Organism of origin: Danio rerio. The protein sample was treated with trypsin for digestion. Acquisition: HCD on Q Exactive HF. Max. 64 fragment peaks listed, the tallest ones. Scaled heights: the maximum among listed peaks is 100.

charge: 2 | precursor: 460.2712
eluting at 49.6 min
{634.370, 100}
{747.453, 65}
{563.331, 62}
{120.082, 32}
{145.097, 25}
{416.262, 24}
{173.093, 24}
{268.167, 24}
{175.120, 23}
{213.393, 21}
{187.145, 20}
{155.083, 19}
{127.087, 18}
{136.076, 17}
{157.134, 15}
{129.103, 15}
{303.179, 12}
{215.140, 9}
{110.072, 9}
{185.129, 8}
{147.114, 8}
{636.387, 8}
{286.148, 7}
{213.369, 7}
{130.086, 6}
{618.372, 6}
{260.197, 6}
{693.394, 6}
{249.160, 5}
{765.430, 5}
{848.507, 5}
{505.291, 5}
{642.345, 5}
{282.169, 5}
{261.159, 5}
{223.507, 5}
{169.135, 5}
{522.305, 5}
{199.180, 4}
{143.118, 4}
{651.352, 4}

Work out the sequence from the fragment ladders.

Precursor m/z 460.2712 at 2+ works out to 918.528 Da neutral mass.

y-ion ladder, read starting at the C-terminus, from H2O plus a proton (19.018):
y1 175.120: +156.102 = R
y2 303.179: +128.059 = Q
y3 416.262: +113.083 = L/I
y4 563.331: +147.069 = F
y5 634.370: +71.039 = A
y6 747.453: +113.083 = L/I
y7 848.507: +101.054 = T
From the last y ion up to MH+: 71.03 = A

ATLAFLQR is the matched peptide, and its calculated mass is 918.529 Da. The mass differences alone cannot distinguish L from I.

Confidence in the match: 99%
Assigned peaks: 120.082 [imm. F]; 145.097 [a2]; 155.083 [b2-H2O]; 157.134 [internal LA-CO]; 173.093 [b2]; 175.120 [y1]; 185.129 [internal LA]; 187.145 [internal TL-CO]; 215.140 [internal TL]; 261.159 [internal FL]; 268.167 [b3-H2O]; 282.169 [y4^2]; 286.148 [y2-NH3]; 303.179 [y2]; 416.262 [y3]; 563.331 [y4]; 634.370 [y5]; 747.453 [y6]; 848.507 [y7]